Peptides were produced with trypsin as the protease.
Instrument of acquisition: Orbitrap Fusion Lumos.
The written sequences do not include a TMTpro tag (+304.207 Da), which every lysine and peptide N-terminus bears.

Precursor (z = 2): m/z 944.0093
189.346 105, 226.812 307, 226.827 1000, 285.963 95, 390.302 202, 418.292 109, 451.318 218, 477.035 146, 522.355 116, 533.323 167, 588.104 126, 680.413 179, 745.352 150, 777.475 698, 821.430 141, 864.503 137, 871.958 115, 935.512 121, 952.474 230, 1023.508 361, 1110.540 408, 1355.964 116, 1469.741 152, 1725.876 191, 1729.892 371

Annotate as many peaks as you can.
a1	390.302
b1	418.292
y1	451.318
y2	522.355
b2	533.323
y4	680.413
y5	777.475
b5	821.430
y6	864.503
b6	952.474
b7	1023.508
b8	1110.540

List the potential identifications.
IDSNSMASPGTAK [0.99]

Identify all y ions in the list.
y1, y2, y4, y5 and y6.